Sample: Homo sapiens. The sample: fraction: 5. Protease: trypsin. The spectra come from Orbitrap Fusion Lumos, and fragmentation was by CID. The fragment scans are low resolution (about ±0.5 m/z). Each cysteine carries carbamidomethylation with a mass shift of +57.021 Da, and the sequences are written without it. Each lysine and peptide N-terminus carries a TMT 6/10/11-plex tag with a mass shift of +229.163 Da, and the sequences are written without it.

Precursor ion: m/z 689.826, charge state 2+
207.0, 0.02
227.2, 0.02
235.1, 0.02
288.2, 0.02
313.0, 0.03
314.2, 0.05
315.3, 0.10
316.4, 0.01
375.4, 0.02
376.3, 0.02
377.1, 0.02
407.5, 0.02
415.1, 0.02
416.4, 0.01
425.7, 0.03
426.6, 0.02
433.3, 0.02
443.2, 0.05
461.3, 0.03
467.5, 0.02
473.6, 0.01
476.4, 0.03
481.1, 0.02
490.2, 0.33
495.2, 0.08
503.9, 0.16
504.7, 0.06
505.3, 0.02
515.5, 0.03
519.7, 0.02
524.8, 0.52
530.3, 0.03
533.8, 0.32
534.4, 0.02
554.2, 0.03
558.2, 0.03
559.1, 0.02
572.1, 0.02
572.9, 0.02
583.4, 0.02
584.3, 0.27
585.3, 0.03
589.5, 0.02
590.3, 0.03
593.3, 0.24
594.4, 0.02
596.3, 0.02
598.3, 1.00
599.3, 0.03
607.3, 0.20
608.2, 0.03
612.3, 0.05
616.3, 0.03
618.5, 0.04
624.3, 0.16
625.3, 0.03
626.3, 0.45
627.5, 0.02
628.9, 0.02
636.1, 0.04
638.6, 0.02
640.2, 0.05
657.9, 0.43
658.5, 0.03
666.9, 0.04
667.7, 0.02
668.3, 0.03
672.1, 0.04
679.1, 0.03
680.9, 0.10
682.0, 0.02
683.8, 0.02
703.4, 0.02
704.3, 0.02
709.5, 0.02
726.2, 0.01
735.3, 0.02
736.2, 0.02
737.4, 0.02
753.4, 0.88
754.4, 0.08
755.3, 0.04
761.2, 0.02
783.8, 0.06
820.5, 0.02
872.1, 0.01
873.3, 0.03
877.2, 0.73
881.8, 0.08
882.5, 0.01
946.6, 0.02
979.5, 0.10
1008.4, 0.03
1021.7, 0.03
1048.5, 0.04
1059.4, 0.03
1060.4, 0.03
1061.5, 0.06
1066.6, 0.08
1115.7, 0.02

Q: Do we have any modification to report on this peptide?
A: The answer is no.

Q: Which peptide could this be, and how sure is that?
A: QHEEPESFF (very high)

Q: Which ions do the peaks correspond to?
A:
mz,ion
490.2,b6^2
533.8,b7^2
607.3,b3-NH3
624.3,b3
625.3,b3 iso1
626.3,y5
627.5,y5 iso1
680.9,parent-H2O^2
753.4,b4
754.4,b4 iso1
979.5,b6
1048.5,b7-H2O
1066.6,b7

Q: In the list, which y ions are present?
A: y5.

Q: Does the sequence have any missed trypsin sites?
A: No.

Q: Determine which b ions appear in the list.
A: b3, b4, b6 and b7.